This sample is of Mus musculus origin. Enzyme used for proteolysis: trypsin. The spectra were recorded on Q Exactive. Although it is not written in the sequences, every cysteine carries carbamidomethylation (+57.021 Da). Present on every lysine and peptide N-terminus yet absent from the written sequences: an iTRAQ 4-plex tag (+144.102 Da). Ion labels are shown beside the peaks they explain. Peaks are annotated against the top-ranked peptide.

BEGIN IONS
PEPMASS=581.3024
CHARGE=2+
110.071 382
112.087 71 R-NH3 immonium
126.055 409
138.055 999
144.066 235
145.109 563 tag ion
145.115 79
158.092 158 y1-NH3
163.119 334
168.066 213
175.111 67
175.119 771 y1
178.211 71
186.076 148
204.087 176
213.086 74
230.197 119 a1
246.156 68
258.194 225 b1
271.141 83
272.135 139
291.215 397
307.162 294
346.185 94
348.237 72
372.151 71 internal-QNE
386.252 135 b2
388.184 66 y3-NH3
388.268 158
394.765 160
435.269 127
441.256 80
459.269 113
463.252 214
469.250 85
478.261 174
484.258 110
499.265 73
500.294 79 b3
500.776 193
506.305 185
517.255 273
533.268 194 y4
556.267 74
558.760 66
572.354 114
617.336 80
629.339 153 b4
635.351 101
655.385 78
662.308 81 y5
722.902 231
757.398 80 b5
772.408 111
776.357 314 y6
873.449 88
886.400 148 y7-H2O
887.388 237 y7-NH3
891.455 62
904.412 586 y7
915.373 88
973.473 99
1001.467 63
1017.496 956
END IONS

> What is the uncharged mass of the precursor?
1160.590 Da, obtained as 2 × (m/z − 1.00728).

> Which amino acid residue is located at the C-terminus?
It is arginine (R).

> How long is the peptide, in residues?
A total of 8 residues.

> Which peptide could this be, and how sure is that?
1) LQNEQTER (99%)

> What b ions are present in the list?
b1, b2, b3, b4 and b5.